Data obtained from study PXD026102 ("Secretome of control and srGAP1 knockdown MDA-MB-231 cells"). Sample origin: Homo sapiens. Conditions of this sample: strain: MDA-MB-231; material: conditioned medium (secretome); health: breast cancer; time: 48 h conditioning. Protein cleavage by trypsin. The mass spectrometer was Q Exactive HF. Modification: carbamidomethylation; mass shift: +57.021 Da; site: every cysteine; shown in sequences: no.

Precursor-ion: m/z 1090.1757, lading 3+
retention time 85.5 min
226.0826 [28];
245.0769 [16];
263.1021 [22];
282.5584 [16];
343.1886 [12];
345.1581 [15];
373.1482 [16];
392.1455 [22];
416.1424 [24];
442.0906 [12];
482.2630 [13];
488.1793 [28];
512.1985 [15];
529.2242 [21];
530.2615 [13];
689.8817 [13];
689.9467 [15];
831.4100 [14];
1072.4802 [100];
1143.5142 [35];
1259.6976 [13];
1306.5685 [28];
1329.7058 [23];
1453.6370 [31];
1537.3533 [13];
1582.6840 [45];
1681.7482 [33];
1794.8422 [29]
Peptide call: ENFDEVVNDADIILVEFYAPWCGHCKK
Confidence in the match: 90%
Other possibilities: n/a
Modified residues: only the fixed ones
Elemental formula: C147H214N36O45S2
Theoretical neutral mass: 3267.5005 Da
Precursor mass error: +1.5 ppm
Share of listed intensity explained: 65%
Bond coverage: 7 of 26
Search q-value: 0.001
From protein: Protein disulfide-isomerase A4 (PDIA4, P13667)
Location: 185-211
Annotated peaks: 1072.4802: y8, 1143.5142: y9, 1306.5685: y10, 1453.6370: y11, 1582.6840: y12, 1681.7482: y13, 1794.8422: y14, 226.0826: b2-18, 373.1482: b3-18, 488.1793: b4-18, 245.0769: internal DE, 263.1021: internal FD, 392.1455: internal FDE